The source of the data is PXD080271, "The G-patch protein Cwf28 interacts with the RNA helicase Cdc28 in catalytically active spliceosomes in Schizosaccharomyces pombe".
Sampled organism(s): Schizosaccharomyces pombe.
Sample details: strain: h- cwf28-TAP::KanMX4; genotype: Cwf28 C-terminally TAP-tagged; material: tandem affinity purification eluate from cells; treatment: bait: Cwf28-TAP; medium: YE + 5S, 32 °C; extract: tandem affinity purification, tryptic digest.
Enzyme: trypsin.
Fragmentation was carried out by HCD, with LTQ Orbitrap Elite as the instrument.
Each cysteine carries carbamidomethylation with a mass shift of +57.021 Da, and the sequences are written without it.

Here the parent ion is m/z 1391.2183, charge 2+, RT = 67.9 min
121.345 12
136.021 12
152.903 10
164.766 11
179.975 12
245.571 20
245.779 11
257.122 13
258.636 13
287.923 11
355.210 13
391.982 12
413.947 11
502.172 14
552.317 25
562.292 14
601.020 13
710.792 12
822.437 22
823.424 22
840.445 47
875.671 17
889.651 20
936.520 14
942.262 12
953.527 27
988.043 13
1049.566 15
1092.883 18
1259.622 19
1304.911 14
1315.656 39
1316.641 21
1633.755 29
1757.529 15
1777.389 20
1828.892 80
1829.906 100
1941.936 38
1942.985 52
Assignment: NAALTVGNVLPVGEMPEGTIISNVEEK
How sure: 60%
Runners-up: -
Precursor neutral mass: 2780.422 Da
Interpreted peaks: 257.122 is b3 | 822.437 is b9-H2O | 823.424 is b9-NH3 | 840.445 is b9 | 953.527 is b10 | 1315.656 is y12 | 1828.892 is y17 | 1829.906 is y17 isotope | 1941.936 is y18